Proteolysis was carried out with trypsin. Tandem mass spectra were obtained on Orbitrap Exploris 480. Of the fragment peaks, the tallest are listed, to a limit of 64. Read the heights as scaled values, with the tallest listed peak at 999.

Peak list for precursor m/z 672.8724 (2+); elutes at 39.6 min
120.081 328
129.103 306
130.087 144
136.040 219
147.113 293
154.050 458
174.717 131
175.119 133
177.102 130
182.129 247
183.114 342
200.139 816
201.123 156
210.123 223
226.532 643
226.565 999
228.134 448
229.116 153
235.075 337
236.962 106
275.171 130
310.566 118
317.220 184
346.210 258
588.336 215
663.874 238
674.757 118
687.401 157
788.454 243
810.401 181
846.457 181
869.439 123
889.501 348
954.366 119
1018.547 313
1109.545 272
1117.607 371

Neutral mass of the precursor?
1343.730 Da = 2 × (m/z − 1.00728).

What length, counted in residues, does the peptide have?
Peptide length = 12 residues.

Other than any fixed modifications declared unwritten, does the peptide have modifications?
None.

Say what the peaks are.
129.103 → y1-H2O
130.087 → y1-NH3
147.113 → y1
183.114 → int TV-H2O
200.139 → a2
201.123 → int TV
210.123 → b2-H2O
228.134 → b2
229.116 → int VE
275.171 → y2
346.210 → y3
588.336 → y5
663.874 → prec-H2O 2+
687.401 → y6
788.454 → y7
869.439 → b8-NH3
889.501 → y8
1018.547 → y9
1117.607 → y10

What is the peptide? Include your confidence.
- QVVETTVELAQK | 0.99

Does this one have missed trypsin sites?
The peptide contains none.

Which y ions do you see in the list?
y1, y2, y3, y5, y6, y7, y8, y9 and y10.